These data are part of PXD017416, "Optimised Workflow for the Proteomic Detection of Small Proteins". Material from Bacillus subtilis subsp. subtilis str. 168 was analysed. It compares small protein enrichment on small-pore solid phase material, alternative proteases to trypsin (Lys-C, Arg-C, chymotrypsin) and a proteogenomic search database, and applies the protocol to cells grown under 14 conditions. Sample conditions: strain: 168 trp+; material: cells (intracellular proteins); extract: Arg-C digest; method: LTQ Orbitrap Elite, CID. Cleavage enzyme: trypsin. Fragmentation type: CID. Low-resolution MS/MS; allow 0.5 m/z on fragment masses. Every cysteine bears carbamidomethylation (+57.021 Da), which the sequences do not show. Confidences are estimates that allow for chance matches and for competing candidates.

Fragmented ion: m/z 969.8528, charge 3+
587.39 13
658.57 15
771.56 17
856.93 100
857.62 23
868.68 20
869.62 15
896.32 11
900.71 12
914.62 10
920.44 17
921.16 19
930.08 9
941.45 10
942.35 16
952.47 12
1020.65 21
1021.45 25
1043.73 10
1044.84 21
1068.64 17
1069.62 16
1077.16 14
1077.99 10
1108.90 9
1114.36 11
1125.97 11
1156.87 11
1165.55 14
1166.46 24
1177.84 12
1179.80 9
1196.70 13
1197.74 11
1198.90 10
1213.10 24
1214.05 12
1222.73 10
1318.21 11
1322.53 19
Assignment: GVNIEELLLSQPDTGEQALEIAEALVR
Match confidence: probable, 90%
Lower-ranked matches: none in contention
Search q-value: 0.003
Protein's organism: Bacillus subtilis
Specificity: one end was not made by the enzyme
Residues the ladder does not order: G1-L7, L9-S10, P12-L19, E23-R27
Identified fragments:
- 587.39: y5
- 658.57: y6
- 771.56: y7
- 900.71: y8
- 856.93: y16++
- 920.44: y17++
- 1020.65: y19++
- 1077.16: y20++
- 868.68: b8
- 1068.64: b10
- 1196.70: b11
- 1125.97: b21++
- 1179.80: b11-NH3
- 1197.74: b11 isotope